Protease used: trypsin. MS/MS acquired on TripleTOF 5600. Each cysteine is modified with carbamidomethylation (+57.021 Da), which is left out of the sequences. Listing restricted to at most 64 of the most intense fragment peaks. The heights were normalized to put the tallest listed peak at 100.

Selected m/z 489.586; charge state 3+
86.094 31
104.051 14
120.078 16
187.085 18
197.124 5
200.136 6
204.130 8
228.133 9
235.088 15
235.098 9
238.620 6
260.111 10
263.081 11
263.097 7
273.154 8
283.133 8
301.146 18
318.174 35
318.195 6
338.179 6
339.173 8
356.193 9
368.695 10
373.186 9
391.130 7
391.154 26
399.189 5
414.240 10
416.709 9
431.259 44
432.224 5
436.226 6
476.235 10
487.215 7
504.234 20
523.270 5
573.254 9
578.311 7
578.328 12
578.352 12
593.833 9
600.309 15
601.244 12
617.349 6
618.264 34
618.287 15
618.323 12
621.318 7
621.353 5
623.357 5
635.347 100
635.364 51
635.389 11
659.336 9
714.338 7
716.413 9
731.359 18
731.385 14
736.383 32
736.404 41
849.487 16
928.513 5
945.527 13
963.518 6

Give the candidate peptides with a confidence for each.
1. MMQINLTGFLNGK [confident, 99%]

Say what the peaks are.
86.09 immonium L/I, 104.05 immonium M, 120.08 immonium F, 228.13 internal-IN, 301.15 y3-NH3, 318.17 y3, 356.19 internal-QIN, 373.19 internal-MQI, 391.15 b3, 414.24 y4-NH3, 431.26 y4, 432.22 internal-GFLN, 476.24 a4, 504.23 b4, 578.33 y5, 593.83 y11-H2O++, 601.24 b5-NH3, 618.26 b5, 618.32 y6-NH3, 635.35 y6, 714.34 b6-NH3, 731.36 b6, 736.40 y7, 849.49 y8, 945.53 y9-H2O, 963.52 y9

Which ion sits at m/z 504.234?
The annotation at m/z 504.234 is b4, which stands for the first 4 residues (MMQI), charge 1+.